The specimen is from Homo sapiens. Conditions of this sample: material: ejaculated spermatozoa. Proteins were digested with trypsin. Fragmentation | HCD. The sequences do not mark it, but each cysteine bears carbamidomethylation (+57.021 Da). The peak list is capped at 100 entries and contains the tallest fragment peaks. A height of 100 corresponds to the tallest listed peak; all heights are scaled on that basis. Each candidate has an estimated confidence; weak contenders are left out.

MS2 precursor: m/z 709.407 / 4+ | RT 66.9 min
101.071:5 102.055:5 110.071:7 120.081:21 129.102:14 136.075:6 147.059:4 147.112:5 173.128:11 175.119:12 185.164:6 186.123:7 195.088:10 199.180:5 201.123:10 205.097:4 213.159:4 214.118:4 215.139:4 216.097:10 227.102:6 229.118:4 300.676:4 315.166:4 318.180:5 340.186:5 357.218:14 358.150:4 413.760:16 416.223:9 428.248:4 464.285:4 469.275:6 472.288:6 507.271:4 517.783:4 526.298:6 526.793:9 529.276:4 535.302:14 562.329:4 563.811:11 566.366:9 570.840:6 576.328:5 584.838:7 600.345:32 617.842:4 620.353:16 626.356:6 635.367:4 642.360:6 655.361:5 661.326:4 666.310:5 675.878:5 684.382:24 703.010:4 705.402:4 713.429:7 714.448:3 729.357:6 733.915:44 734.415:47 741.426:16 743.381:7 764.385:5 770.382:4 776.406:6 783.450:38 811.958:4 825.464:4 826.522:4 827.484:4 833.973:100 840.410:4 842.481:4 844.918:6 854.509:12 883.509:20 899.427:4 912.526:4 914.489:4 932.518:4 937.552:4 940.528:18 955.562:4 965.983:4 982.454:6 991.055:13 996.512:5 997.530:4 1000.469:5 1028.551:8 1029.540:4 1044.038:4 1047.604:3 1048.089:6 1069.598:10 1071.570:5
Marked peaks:
y1 +R	175.119
y4 +PVT	472.288
y8++	507.271
y9++ +L	563.811
y10++ +L	620.353
y11++ +Q	684.382
y12++ +V	733.915
y13++ +V	783.450
y14++ +T	833.973
y15++ +V	883.509
y16++ +N	940.528
y17++ +T	991.055
y18++ +L	1047.604
b4	529.276
b5 +I	642.360
b6 +V	741.426
b7 +L	854.509
b8 +T	955.562
b9 +N	1069.598
b9++	535.302
b10++ +V	584.838
b11++ +T	635.367
y7-NH3	840.410
y8-NH3	996.512
y14-NH3++	825.464
b8-H2O	937.552
b8-H2O++	469.275
b9-H2O++	526.298
b9-NH3++	526.793
b10-NH3++	576.328
b11-H2O++	626.356
a1	102.055
a6	713.429
int(VT-CO)	173.128
int(IV-CO)	185.164
int(NV-CO)	186.123
int(VT)	201.123
int(IV)	213.159
int(NV)	214.118
int(LT)	215.139
int(TN)	216.097
int(DI)	229.118
int(TNV)	315.166
int(VLTN)	428.248
Q immonium	101.071
y12++ isotope	734.415
Ranked matches:
- (+42.01)-SKRDIVLTNVTVVQLLRQPCPVTR - firm, 98%
Share of listed intensity explained: 62%
Protein match: Glyceraldehyde-3-phosphate dehydrogenase, testis-specific (GAPDHS, O14556)
Residues: 2-25
Organism: Homo sapiens
Precursor neutral mass: 2833.599 Da